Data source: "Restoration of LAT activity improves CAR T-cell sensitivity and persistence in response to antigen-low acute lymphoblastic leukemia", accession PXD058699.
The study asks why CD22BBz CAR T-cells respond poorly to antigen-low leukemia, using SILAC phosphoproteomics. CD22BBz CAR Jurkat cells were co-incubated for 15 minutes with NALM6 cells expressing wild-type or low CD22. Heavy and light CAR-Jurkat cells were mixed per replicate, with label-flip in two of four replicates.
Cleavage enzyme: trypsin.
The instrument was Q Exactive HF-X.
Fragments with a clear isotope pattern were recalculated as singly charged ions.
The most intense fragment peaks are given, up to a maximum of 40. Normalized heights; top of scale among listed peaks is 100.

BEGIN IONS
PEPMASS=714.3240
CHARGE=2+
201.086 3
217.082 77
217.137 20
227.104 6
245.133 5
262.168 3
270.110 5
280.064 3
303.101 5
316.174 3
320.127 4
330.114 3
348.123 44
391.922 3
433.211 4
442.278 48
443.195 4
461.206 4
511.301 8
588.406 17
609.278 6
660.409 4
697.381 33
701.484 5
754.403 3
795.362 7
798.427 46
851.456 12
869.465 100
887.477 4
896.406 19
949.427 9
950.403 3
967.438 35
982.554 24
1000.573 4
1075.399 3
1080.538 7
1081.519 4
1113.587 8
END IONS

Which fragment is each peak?
217.082: b2+; 217.137: int. MI-CO; 245.133: int. MI; 320.127: a3+; 330.114: b3-H2O+; 348.123: b3+; 433.211: a4+; 442.278: y4+; 443.195: b4-H2O+; 461.206: b4+; 511.301: y5-H3PO4+; 609.278: y5+; 697.381: y6-H3PO4+; 795.362: y6+; 798.427: y7-H3PO4+; 869.465: y8-H3PO4+; 896.406: y7+; 949.427: y8-H2O+; 950.403: y8-NH3+; 967.438: y8+; 982.554: y9-H3PO4+; 1080.538: y9+; 1113.587: y10-H3PO4+

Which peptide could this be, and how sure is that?
  SEMIATWS[Phospho]PAVR (confident, 99%)

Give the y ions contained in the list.
y4, y5, y6, y7, y8 and y9.

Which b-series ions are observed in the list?
b2, b3 and b4.